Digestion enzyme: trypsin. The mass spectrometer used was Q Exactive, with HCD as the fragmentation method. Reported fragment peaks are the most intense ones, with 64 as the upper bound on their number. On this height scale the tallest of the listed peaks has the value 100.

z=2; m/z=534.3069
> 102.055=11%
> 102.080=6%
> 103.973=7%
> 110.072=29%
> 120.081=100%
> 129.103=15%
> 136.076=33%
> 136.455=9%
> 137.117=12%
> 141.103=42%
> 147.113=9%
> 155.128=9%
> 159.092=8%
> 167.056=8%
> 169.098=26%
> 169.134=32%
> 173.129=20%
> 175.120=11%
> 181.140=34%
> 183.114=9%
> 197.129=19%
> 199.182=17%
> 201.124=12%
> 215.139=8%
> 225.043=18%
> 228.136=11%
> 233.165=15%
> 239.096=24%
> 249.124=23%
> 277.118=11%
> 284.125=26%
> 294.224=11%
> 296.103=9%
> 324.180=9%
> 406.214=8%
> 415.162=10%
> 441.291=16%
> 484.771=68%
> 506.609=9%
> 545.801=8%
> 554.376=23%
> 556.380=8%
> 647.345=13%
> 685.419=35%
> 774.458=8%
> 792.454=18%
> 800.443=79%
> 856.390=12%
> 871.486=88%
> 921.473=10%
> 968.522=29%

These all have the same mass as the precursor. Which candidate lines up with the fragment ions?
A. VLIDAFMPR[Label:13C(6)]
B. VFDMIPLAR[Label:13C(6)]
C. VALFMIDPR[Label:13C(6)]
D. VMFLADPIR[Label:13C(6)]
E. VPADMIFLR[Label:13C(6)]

E = VPADMIFLR[Label:13C(6)].

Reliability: very strong, 99%
Assigned peaks:
- y1, 181.140
- y2, 294.224
- y3, 441.291
- y4, 554.376
- y5, 685.419
- y6, 800.443
- y7, 871.486
- y8^2, 484.771
- b2, 197.129
- a2, 169.134
- int. PA-CO, 141.103
- int. PA, 169.098
- int. PAD, 284.125
- int. PADM, 415.162
- Imm-F, 120.081